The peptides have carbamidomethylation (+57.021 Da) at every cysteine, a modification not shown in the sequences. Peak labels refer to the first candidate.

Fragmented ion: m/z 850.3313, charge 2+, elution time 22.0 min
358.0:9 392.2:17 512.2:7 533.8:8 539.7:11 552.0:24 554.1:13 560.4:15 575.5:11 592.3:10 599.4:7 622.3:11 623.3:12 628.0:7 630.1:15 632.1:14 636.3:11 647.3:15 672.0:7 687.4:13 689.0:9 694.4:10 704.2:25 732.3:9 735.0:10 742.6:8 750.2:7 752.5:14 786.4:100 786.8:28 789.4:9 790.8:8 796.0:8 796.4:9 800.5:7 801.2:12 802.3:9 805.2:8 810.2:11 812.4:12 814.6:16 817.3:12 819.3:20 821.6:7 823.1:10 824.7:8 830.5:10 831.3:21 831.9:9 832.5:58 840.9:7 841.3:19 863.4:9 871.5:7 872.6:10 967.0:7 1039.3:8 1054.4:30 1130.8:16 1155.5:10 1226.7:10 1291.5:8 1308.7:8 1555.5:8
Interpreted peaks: 392.2 is y3; 552.0 is y4; 623.3 is y5; 694.4 is y6; 750.2 is y15++; 841.3 is prec-H2O++; 1054.4 is y10; 1155.5 is y11; 1291.5 is b14-NH3; 1308.7 is b14
Top candidate: AETGDATSDGTAACGCR [0.99]
Modified residues: only the fixed ones | Molecular formula: C62H102N22O30S2 | Monoisotopic mass: 1698.6574 Da | Precursor error: -5.5 ppm | Cleavages seen: 7 of 16 | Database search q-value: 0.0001 | Protein match: Phosphoinositide phospholipase C (AB1Y20_021085, A0AB34JHS9) | Position in protein: 378-394 | Organism: Prymnesium parvum | Observed mass: 1698.648 Da

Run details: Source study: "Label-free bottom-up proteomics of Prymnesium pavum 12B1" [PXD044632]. organism=Prymnesium parvum. Experimental condition: strain: 12B1; material: lyophilized cell pellet; extract: tryptic peptides (urea/SDS lysate). Cleaved with trypsin. The fragmentation method was CID, and the measurements were made on Orbitrap Fusion. Fragments were measured at unit resolution, so match them within 0.5 m/z.